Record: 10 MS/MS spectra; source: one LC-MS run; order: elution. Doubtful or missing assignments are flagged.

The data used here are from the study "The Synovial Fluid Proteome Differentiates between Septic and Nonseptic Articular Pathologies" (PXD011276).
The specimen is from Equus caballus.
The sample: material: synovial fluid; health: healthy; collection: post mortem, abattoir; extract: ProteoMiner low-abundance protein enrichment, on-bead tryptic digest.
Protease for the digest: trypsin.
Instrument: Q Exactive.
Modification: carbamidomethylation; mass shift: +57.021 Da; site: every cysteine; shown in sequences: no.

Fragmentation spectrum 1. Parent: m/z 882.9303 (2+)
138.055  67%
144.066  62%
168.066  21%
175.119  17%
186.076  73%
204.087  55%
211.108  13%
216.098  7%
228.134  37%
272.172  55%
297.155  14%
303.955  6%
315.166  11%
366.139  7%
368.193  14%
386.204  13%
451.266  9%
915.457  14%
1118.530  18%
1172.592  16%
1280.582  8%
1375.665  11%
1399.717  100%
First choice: VQSAVGTGPTTEPR and O-linked sugar of composition HexNAc1Hex1 (+365.132 Da), position not fixed by the fragments
Conf.: 0.90
Next best: nothing close
Peak assignments:
175.119 y1
272.172 y2
915.457 y9
1172.592 y12
228.134 b2
315.166 b3
386.204 b4
211.108 b2-NH3
297.155 b3-H2O
368.193 b4-H2O
138.055 oxonium HexNAc fragment
144.066 oxonium HexNAc fragment
168.066 oxonium HexNAc-2H2O
186.076 oxonium HexNAc-H2O
204.087 oxonium HexNAc
366.139 oxonium HexHexNAc
1399.717 Y0
216.098 int(QS)

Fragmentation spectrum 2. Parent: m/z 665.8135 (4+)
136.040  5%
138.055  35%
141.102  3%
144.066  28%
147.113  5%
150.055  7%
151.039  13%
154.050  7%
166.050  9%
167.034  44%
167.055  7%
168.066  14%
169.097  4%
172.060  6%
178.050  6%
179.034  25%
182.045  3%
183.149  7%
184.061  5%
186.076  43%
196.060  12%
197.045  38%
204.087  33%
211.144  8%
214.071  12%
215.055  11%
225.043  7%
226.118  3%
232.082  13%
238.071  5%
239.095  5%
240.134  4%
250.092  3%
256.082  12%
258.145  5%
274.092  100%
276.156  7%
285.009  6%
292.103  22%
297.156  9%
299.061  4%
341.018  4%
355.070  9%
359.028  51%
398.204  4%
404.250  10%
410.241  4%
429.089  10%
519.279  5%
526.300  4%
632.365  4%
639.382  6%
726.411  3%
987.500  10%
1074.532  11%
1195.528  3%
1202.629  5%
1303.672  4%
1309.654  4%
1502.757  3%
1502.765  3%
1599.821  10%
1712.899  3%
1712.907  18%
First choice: IPAQTKSPEEIDKEK, carrying O-linked sugar of composition HexNAc1Hex1NeuAc2 (+947.323 Da) at an undetermined site
Conf.: 0.90
Next best: nothing close
Peak assignments:
147.113 y1
276.156 y2
404.250 y3
519.279 y4
632.365 y5
987.500 y8
1074.532 y9
1202.629 y10
1303.672 y11
1502.765 y13
1599.821 y14
211.144 b2
410.241 b4
639.382 b6
726.411 b7
1309.654 b12
258.145 y2-H2O
183.149 a2
138.055 oxonium HexNAc fragment
144.066 oxonium HexNAc fragment
168.066 oxonium HexNAc-2H2O
186.076 oxonium HexNAc-H2O
204.087 oxonium HexNAc
274.092 oxonium NeuAc-H2O
292.103 oxonium NeuAc
1712.907 Y0
141.102 int(PA-CO)
169.097 int(PA)
297.156 int(PAQ)
398.204 int(PAQT)
526.300 int(PAQTK)

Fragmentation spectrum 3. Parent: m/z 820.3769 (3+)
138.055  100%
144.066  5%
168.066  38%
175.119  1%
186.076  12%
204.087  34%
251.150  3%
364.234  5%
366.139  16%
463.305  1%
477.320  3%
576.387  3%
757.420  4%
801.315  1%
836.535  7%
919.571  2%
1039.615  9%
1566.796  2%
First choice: LHIIVN[Glycan:HexNAc4Hex5]K
Conf.: 0.90
Next best: nothing close
Share of listed intensity explained: 96% | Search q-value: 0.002
Peak assignments:
251.150 b2
364.234 b3
477.320 b4
576.387 b5
138.055 oxonium HexNAc fragment
144.066 oxonium HexNAc fragment
168.066 oxonium HexNAc-2H2O
186.076 oxonium HexNAc-H2O
204.087 oxonium HexNAc
366.139 oxonium HexHexNAc
836.535 Y0
1039.615 Y1
1566.796 Y4
463.305 int(HIIV)

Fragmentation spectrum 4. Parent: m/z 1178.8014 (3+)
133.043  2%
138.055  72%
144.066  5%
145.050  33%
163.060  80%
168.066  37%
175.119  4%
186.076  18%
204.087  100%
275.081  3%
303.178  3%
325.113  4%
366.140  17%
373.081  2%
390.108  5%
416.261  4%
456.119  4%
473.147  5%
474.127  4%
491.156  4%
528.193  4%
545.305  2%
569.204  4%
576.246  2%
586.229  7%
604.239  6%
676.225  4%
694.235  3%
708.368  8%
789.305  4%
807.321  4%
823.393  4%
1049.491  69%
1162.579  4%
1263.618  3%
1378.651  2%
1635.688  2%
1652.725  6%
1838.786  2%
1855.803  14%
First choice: CNDTIPEDYEIQR carrying about 1882 Da of N-glycan of unsettled composition
Conf.: 0.90
Next best: nothing close
Peak assignments:
175.119 y1
303.178 y2
416.261 y3
545.305 y4
708.368 y5
823.393 y6
1049.491 y8
1162.579 y9
1263.618 y10
1378.651 y11
275.081 b2
390.108 b3
491.156 b4
604.239 b5
373.081 b3-NH3
473.147 b4-H2O
474.127 b4-NH3
586.229 b5-H2O
133.043 a1
576.246 a5
138.055 oxonium HexNAc fragment
144.066 oxonium HexNAc fragment
168.066 oxonium HexNAc-2H2O
186.076 oxonium HexNAc-H2O
204.087 oxonium HexNAc
366.140 oxonium HexHexNAc
528.193 oxonium Hex2HexNAc
1652.725 Y0
1855.803 Y1

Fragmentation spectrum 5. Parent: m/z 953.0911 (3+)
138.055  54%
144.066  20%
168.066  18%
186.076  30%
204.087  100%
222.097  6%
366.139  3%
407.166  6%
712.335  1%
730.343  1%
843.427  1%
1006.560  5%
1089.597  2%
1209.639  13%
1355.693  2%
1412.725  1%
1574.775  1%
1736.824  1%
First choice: unknown

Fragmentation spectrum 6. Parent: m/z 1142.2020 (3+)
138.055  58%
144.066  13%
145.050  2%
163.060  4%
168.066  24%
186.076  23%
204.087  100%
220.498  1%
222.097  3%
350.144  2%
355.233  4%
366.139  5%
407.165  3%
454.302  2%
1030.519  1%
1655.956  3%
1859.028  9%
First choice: unassigned

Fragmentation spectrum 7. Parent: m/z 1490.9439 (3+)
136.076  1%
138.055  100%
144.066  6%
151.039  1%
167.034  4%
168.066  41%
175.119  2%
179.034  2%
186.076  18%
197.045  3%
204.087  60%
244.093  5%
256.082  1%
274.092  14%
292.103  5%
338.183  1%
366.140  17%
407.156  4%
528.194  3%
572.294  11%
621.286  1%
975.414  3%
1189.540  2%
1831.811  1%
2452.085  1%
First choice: none found

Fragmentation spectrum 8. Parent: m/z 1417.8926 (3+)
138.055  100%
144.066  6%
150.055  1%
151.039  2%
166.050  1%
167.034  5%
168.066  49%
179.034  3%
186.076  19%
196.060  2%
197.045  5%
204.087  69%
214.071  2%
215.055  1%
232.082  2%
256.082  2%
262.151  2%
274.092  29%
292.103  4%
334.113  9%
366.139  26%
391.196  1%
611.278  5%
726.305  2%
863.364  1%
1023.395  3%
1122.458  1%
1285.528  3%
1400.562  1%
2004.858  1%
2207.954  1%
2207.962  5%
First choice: no reliable match

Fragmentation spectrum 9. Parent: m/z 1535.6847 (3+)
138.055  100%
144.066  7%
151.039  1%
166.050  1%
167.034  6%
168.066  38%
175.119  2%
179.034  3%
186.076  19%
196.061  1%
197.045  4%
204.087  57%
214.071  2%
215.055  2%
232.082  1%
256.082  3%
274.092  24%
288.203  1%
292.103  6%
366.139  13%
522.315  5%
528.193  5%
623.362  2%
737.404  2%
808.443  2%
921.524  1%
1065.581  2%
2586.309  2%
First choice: none found

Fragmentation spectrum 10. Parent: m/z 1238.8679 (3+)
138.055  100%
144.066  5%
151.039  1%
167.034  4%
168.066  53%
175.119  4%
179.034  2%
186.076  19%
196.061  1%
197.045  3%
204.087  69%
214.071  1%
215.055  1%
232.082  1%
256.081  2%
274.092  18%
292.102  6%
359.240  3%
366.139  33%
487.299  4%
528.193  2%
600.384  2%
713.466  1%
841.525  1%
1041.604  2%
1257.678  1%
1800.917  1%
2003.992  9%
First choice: AEN[Glycan:HexNAc4Hex5NeuAc1]QTSEAEQLIQAIR
Conf.: 0.90
Next best: nothing close
Share of listed intensity explained: 95% | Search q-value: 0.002
Peak assignments:
175.119 y1
359.240 y3
487.299 y4
600.384 y5
713.466 y6
841.525 y7
1041.604 y9
1257.678 y11
138.055 oxonium HexNAc fragment
144.066 oxonium HexNAc fragment
168.066 oxonium HexNAc-2H2O
186.076 oxonium HexNAc-H2O
204.087 oxonium HexNAc
274.092 oxonium NeuAc-H2O
292.102 oxonium NeuAc
366.139 oxonium HexHexNAc
528.193 oxonium Hex2HexNAc
1800.917 Y0
2003.992 Y1